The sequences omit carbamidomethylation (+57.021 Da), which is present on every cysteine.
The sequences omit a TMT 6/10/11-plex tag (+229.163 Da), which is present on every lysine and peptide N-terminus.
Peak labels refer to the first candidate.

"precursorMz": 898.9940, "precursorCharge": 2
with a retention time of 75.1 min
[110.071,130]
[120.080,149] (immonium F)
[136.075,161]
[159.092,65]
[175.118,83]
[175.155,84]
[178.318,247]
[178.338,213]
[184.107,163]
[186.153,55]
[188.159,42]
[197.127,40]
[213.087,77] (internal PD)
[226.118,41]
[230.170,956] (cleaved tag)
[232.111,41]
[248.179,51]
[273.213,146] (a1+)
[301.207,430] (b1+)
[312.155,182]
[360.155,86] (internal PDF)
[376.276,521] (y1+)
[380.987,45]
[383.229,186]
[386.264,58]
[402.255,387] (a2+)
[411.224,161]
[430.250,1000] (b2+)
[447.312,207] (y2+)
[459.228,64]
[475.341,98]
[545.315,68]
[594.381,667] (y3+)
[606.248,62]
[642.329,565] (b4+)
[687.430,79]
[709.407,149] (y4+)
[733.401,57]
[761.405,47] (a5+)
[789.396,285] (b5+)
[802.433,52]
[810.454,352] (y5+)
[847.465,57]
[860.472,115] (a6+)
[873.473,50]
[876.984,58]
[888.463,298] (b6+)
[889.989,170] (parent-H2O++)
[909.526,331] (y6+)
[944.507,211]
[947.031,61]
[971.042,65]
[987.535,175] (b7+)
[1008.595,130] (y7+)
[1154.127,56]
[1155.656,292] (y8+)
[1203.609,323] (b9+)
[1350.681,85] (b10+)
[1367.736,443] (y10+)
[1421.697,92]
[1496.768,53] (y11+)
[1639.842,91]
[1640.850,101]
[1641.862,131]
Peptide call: AEPDFVVTDFAK
Match probability: 99%
Lower-ranked matches: nothing close
Chemical formula: C78[13C]8H131N15[15N]2O24 | Theoretical neutral mass: 1795.9762 Da | Precursor error: -1.5 ppm | Matched intensity: 71% | Bond coverage: 10 of 11 | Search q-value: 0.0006 | Protein match: Ubiquitin-like modifier-activating enzyme 1 (UBA1, P22314) | Location: 311-322 | Organism: Homo sapiens | Specificity: one end was not made by the enzyme | Order taken from the database: P3-D4

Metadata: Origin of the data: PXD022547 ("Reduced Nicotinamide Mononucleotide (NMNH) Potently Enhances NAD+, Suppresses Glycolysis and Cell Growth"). Sample species: Homo sapiens. Experimental condition: material: cultured cells. The peptides come from proteins digested with trypsin. The instrument in this experiment was Orbitrap Fusion Lumos; ions were fragmented by HCD.